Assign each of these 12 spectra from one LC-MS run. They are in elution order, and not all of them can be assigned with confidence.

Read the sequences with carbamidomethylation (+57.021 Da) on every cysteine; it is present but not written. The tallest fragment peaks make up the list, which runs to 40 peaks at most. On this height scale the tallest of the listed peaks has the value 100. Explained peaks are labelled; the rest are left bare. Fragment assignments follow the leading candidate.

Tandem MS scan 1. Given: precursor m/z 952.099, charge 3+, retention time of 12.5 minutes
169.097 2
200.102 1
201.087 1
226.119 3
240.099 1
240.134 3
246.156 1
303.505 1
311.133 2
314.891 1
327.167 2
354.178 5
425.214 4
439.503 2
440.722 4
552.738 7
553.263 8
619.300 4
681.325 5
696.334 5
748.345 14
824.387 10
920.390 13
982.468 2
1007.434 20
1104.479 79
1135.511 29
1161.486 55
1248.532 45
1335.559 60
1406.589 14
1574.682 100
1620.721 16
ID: no confident match

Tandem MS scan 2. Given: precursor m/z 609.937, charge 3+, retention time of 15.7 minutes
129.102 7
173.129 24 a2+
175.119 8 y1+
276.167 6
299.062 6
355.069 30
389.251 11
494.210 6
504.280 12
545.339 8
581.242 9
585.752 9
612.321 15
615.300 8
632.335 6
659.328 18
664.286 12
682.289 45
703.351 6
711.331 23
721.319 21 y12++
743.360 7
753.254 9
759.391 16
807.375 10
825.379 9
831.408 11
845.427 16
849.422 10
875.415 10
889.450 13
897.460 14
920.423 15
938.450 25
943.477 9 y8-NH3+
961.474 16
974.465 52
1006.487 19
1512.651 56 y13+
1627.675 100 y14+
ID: SLDASM(ox)SCTNRQTGQR 25%; GGRAGADEHDDGGEDLTR 20%; other 55%
Different peptides fit this precursor.

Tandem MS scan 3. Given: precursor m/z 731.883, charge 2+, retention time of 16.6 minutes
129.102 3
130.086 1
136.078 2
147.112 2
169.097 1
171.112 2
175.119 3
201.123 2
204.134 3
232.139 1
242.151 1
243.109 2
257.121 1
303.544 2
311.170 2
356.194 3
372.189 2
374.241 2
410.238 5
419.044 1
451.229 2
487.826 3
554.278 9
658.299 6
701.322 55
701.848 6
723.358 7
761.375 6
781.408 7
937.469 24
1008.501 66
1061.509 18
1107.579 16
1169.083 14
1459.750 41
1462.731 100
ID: no reliable match

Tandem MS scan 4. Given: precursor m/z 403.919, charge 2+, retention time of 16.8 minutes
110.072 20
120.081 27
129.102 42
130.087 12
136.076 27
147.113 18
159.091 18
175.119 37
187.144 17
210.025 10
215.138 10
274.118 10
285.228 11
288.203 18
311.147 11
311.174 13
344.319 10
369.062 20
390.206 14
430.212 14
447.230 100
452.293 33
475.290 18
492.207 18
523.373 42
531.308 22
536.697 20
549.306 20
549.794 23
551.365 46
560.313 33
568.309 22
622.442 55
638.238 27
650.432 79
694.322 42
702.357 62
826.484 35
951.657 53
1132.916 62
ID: unknown

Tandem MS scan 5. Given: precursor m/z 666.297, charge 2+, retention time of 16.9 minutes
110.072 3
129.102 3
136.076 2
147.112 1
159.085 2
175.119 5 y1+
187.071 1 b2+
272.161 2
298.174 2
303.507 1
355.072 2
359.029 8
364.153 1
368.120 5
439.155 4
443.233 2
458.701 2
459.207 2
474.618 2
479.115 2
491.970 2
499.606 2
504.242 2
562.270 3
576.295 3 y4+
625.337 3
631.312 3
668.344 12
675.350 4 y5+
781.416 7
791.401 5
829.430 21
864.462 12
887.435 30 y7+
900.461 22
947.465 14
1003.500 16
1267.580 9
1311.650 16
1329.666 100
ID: ADEEPDVLCQR 70%; other 30%

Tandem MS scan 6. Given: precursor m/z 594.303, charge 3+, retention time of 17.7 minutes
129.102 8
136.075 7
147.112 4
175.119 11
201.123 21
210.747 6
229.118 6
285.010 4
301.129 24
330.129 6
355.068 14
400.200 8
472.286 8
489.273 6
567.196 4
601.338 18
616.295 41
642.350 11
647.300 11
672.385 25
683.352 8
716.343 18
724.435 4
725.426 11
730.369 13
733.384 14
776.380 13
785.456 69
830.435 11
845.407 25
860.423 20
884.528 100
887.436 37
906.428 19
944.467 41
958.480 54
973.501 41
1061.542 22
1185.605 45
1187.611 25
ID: none found

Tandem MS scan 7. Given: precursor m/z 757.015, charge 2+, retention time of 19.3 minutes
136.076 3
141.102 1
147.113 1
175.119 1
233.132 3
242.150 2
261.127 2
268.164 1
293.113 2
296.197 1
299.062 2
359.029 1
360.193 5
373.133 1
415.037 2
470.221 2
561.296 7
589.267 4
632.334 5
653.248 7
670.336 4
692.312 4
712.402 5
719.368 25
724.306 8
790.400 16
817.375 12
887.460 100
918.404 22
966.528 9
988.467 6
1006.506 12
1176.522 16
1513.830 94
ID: not identified
Some peaks fit a peptide that may have been co-isolated: M(ox)LVDGGVEYEDGTPASASQQAK, charge 3, m/z 757.02; its peaks: 147.113: y1+, 261.127: b2+, 360.193: b3+, 561.296: y5+, 589.267: b6+, 632.334: y6+, 719.368: y7+, 790.400: y8+, 817.375: b8+, 887.460: y9+

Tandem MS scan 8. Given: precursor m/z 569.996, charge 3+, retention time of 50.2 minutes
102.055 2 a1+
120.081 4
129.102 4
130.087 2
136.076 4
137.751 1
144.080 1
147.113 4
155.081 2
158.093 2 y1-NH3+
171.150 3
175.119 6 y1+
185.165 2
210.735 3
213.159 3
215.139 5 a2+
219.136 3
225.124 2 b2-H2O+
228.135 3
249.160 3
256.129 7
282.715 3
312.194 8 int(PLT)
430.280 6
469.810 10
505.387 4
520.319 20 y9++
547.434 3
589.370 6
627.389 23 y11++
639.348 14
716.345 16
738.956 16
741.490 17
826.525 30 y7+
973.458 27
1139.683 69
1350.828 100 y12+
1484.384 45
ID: ELDPLTGRPTLQLVR 75%; other 25%

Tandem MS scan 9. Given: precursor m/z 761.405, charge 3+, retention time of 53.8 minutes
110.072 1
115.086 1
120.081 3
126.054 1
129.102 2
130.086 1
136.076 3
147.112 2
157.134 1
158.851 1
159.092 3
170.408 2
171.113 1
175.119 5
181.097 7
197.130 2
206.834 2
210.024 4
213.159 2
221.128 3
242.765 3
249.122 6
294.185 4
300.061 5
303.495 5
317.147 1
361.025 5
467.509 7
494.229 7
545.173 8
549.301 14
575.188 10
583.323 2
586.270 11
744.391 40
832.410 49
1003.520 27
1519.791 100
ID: none found

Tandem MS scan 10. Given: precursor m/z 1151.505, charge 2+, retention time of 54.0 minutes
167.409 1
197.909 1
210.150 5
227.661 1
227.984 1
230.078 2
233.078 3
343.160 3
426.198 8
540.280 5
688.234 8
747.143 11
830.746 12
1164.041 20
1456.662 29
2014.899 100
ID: unknown

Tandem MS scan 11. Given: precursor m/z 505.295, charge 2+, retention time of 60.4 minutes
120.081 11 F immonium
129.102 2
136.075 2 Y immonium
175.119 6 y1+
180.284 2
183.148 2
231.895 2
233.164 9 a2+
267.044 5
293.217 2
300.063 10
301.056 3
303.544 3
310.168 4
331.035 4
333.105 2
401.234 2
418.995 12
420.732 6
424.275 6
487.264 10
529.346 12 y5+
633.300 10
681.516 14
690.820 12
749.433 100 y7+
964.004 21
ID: LFGYGALLR 50%; other 50%

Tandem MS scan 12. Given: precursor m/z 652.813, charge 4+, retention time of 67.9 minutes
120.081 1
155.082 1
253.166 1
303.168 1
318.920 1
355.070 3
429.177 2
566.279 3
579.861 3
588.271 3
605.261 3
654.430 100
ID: none found

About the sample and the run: The analysed material came from Chlamydomonas reinhardtii. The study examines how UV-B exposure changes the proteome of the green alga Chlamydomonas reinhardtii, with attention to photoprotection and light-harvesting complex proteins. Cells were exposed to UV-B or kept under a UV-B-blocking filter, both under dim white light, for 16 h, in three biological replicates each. Conditions of this sample: material: cells, membrane-enriched pellet; treatment: UV-B; time: 16 h; medium: High Salt Medium. Peptides were generated by digestion with trypsin. MS instrument: Q Exactive HF.